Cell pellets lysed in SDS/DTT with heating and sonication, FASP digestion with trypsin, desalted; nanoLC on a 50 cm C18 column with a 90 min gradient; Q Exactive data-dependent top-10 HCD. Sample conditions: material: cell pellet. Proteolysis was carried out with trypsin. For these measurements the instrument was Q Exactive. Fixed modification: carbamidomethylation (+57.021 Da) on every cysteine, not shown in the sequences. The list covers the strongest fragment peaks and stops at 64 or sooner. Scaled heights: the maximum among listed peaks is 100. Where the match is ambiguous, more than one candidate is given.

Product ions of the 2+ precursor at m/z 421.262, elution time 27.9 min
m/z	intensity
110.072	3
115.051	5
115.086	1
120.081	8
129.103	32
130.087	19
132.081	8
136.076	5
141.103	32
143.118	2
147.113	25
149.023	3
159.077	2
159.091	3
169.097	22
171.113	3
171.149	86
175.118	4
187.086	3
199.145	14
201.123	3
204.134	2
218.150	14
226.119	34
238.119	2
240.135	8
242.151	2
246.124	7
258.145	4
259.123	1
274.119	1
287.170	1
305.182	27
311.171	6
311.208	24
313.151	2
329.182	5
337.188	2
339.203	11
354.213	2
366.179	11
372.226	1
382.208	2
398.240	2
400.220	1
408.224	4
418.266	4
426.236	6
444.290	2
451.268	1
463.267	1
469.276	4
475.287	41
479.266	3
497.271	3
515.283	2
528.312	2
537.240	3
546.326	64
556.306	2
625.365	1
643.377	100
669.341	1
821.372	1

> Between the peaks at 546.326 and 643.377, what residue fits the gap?
They sit 97.051 apart, and that matches proline (P) (residue mass 97.053).

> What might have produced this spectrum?
VVPAGLSAK (confidence 0.99)

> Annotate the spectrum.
{"y7": 643.377, "a2": 171.149, "y6": 546.326, "y5": 475.287, "internal PAG": 226.119, "y1-H2O": 129.103, "internal PA-CO": 141.103, "y3": 305.182, "y1": 147.113, "internal PA": 169.097, "y1-NH3": 130.087, "b2": 199.145, "y2": 218.150, "internal PAGL": 339.203, "internal GLS-H2O": 240.135, "internal PAGLS": 426.236, "internal AGLS": 329.182, "internal GLS": 258.145, "y4": 418.266, "y2-NH3": 201.123, "internal PAGLSA": 497.271, "internal GL": 171.113, "y6-H2O": 528.312, "internal AGL": 242.151, "internal SA": 159.077, "internal GL-CO": 143.118, "y7-H2O": 625.365, "y3-H2O": 287.170}

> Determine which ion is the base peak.
That's y7 at m/z 643.377, in other words the last 7 residues (PAGLSAK), charge 1+.

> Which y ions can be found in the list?
y1, y2, y3, y4, y5, y6 and y7.